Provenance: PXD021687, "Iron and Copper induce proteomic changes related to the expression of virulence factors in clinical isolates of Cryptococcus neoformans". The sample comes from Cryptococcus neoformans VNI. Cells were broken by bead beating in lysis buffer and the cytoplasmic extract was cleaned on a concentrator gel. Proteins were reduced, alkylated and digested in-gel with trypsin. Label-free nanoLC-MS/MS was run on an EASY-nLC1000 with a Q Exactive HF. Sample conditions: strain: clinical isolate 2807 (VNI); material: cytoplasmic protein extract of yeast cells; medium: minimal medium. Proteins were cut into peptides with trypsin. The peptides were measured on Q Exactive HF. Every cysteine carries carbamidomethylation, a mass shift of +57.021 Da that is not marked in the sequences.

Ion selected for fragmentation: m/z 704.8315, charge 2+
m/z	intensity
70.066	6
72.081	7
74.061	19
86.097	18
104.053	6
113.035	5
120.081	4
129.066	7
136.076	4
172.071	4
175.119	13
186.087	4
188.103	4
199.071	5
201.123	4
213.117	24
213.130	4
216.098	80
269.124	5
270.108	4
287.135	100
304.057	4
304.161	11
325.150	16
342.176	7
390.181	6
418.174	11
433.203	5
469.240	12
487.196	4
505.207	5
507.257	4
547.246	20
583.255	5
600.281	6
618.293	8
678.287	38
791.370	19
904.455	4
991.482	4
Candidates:
1. TNAMSLIMNEER (near certain)
Precursor error: -0.1 ppm
Cleavages seen: 10 of 11
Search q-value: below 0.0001
Taxon: Cryptococcus neoformans
Residues whose order the peaks leave open: T1-N2
Fragment matches: a1 = 74.06; immonium L/I = 86.10; immonium M = 104.05; y1 = 175.12; NA internal = 186.09; a2 = 188.10; b2-17 = 199.07; SL internal = 201.12; b2 = 216.10; b3-18 = 269.12; b3-17 = 270.11; b3 = 287.14; y2 = 304.16; a4 = 390.18; b4 = 418.17; y3 = 433.20; b5-18 = 487.20; b5 = 505.21; y4 = 547.25; b6-18 = 600.28; b6 = 618.29; y5 = 678.29; y6 = 791.37; y7 = 904.46; y8 = 991.48